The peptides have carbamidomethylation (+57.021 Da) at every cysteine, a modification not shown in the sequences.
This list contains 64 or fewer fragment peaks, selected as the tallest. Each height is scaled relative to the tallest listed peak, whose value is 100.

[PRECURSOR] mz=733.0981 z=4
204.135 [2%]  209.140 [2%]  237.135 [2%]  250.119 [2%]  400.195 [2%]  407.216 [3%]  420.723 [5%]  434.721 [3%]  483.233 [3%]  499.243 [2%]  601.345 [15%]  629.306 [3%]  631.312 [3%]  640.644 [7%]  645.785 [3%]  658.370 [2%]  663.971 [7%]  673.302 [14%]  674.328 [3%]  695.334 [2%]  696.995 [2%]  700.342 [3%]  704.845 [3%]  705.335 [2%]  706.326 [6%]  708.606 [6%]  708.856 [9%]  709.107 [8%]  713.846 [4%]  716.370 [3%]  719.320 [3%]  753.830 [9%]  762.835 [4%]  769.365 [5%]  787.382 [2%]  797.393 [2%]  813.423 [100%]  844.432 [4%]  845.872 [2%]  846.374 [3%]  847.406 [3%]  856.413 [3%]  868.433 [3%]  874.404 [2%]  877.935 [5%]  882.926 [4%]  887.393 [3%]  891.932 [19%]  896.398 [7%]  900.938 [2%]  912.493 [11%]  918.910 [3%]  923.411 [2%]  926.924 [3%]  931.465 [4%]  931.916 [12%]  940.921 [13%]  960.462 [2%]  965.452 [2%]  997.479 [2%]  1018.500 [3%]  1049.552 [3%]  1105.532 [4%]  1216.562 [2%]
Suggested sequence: no peptide assigned

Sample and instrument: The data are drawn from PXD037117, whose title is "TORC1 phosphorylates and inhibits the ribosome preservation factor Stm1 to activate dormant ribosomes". Species listed for the study: Saccharomyces cerevisiae and Homo sapiens. The sample: extract: phosphopeptides (Fe(III)-IMAC enrichment). Recorded on Orbitrap Fusion Lumos.